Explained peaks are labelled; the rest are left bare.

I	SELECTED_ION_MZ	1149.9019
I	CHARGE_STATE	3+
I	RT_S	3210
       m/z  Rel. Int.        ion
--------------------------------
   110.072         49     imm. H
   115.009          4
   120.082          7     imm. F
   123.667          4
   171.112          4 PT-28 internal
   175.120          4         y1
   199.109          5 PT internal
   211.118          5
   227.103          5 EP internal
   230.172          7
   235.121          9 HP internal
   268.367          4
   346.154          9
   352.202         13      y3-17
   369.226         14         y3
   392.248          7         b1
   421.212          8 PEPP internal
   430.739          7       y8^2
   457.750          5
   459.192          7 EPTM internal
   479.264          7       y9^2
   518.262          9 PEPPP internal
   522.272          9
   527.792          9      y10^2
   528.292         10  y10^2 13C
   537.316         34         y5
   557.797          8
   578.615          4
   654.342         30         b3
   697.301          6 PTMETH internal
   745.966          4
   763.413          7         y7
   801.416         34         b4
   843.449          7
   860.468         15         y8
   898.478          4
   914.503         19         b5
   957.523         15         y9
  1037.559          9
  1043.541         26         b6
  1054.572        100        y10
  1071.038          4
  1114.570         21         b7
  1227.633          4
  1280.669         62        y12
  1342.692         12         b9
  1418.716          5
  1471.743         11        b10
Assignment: (tmtpro)-SFDFLEALDEPTMETHPEPPPPEPAPPR (confidence 0.99)
Modified residues: a TMTpro tag on the N-terminus | Chemical formula: C150[13C]7H232N34[15N]2O49S | Calculated mass: 3446.6665 Da | Explained intensity: 85% | Bonds covered: 16 of 27 | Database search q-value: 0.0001 | Protein match: Apical junction component 1 homolog (Ajm1, A2AJA9) | Measured neutral mass: 3446.684 Da | Stretches of unproven order: F2-D3, L8-D9, P11-H16, P17-E18, P22-E23, P24-A25

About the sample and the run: In terms of species, the sample is from Mus musculus. Recorded for this sample: material: medial prefrontal cortex. Digest: trypsin. The spectra were recorded on Orbitrap Fusion Lumos.